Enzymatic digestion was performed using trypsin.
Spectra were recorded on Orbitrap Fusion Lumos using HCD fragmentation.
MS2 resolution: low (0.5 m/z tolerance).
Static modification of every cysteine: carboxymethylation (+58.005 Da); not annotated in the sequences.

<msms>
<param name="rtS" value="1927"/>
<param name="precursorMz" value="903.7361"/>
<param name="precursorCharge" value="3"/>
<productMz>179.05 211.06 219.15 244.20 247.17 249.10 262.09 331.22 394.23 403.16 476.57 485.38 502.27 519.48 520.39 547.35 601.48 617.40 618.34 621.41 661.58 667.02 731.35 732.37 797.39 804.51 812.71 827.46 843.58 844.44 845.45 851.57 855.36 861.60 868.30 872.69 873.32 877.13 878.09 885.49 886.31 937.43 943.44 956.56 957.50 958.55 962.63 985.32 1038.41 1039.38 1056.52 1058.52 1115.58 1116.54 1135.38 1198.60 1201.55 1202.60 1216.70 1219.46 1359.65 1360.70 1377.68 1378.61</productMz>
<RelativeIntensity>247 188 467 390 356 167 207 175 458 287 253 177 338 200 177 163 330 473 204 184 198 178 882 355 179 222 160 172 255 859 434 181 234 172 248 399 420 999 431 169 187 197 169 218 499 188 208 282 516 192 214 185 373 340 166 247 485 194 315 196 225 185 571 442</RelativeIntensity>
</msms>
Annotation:
a2 219.15
y2 244.20
b2 247.17
y3 331.22
b3 394.23
b10²⁺ or y5-NH3 485.38
y5 502.27
y6 617.40
y6 iso1 618.34
b13²⁺ 667.02
y7 731.35
y7 iso1 732.37
y15²⁺ or y8-NH3 827.46
y8 844.44
y8 iso1 845.45
b8 855.36
b17²⁺ 877.13
y9 957.50
y9 iso1 958.55
y19²⁺ 985.32
b11 1056.52
y10 1058.52
y11 1115.58
y12-H2O 1198.60
b12-H2O 1201.55
b12-H2O iso1 1202.60
y12 1216.70
b12 1219.46
y13-H2O 1359.65
y13-H2O iso1 1360.70
y13 1377.68
y13 iso1 1378.61
Possible sequences:
#1 M[+15.9949]VFTSSADGGSYICTGTLLNN[+0.9840]GNSPK | fairly high
Mods: oxidation on M1 and deamidation on N21; Chemical formula: C113H177N29O44S2; Cleavages seen: 17 of 25; Order not fixed by the main ion series: M1-V2, T4-A7, G9-S11, G22-N23, P25-K26